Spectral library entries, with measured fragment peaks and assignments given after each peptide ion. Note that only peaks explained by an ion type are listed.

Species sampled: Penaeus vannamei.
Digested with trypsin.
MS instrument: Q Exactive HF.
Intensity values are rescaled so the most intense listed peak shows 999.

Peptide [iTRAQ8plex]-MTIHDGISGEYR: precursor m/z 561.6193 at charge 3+
104.053:43 "imm M"; 110.071:999 "imm H"; 136.075:153 "imm Y";
158.093:41 "y1-NH3+"; 175.119:276 "y1+"; 338.182:99 "y2+";
394.220:55 "b4++"; 451.734:66 "b5++"; 508.231:60 "y9-H2O++";
519.284:92 "b2-H2O+"; 524.245:36 "y4+"; 537.293:119 "b2+";
611.279:83 "y5+"; 632.370:51 "b3-H2O+"; 650.378:101 "b3+";
781.387:130 "y7+"; 896.405:132 "y8+"
Estimated probability: 99%

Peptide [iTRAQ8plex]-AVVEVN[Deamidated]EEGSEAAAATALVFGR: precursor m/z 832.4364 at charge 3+
102.055:297 "imm E"; 143.082:94 "internal-AA"; 145.061:61 "internal-GS";
169.061:63 "internal-EG-H2O"; 173.092:69 "internal-AT"; 175.119:218 "y1+";
187.072:113 "internal-EG"; 199.072:294 "internal-SE-H2O"; 201.087:88 "internal-EA";
214.119:65 "internal-AAA"; 217.082:281 "internal-SE"; 232.140:221 "y2+";
245.077:219 "internal-N[Deamidated]E"; 256.093:205 "internal-EGS-H2O"; 259.092:64 "internal-EE";
274.103:111 "internal-EGS"; 286.174:59 "internal-TAL"; 288.118:106 "internal-SEA";
356.109:58 "internal-N[Deamidated]EE-H2O"; 362.181:117 "y3-NH3+"; 374.120:154 "internal-N[Deamidated]EE";
376.247:529 "b1+"; 379.208:420 "y3+"; 431.140:97 "internal-N[Deamidated]EEG";
447.321:84 "a2+"; 473.186:72 "internal-EVN[Deamidated]E"; 475.316:819 "b2+";
478.278:317 "y4+"; 574.385:655 "b3+"; 591.362:398 "y5+";
662.400:389 "y6+"; 703.427:990 "b4+"; 763.448:661 "y7+";
802.496:999 "b5+"; 816.470:58 "y8-H2O+"; 834.484:736 "y8+";
887.505:76 "y9-H2O+"; 905.522:837 "y9+"; 917.525:185 "b6+";
976.558:532 "y10+"; 1029.578:58 "y11-H2O+"; 1046.567:457 "b7+";
1047.586:627 "y11+"; 1175.613:191 "b8+"; 1176.621:220 "b8+ isotope";
1232.630:143 "b9+"; 1263.682:63 "y13+"; 1301.652:100 "b10-H2O+";
1319.654:58 "b10+"; 1320.680:96 "y14+"; 1449.720:75 "y15+"
Estimated probability: 99%

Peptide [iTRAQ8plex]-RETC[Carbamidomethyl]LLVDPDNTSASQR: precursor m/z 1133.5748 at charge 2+
112.087:17 "imm R-NH3"; 158.092:20 "y1-NH3+"; 175.118:135 "y1+";
303.177:17 "y2+"; 461.313:38 "b1+"; 632.300:33 "y6-NH3+";
649.326:28 "y6+"; 745.351:20 "y7-H2O+"; 746.346:22 "y7-NH3+";
763.367:301 "y7+"; 834.405:20 "b4-NH3+"; 947.485:30 "b5-NH3+";
958.426:75 "y9-NH3+"; 975.448:999 "y9+"; 1060.568:24 "b6-NH3+";
1090.482:23 "y10+"; 1125.062:151 "parent-NH3++"; 1176.665:32 "b7+";
1274.677:80 "b8-NH3+"; 1291.693:757 "b8+"; 1503.773:74 "b10+"
Estimated probability: 99%

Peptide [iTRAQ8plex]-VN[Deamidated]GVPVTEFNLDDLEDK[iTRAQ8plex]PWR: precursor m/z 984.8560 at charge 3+
102.055:84 "imm E"; 159.091:297 "imm W"; 175.119:265 "y1+";
272.124:65 "internal-N[Deamidated]GV"; 280.165:125 "internal-PVT-H2O"; 298.176:115 "internal-PVT";
376.288:127 "a1+"; 404.279:755 "b1+"; 427.221:85 "internal-PVTE";
445.778:753 "y4++"; 458.252:288 "y3+"; 519.306:999 "b2+";
576.329:169 "b3+"; 624.359:197 "y7++"; 675.396:573 "b4+";
681.869:138 "y8++"; 682.371:139 "y8++ isotope"; 871.529:123 "b6+";
890.554:312 "y4+"; 1005.585:76 "y5+"; 1041.533:70 "y14++";
1101.627:90 "b8+"; 1134.621:66 "y6+"; 1139.591:173 "y16++";
1217.642:118 "y18++"; 1247.708:93 "y7+"; 1362.727:97 "b10+";
1477.761:97 "y9+"; 1590.851:67 "b12+"; 1705.888:67 "b13+"
Estimated probability: 99%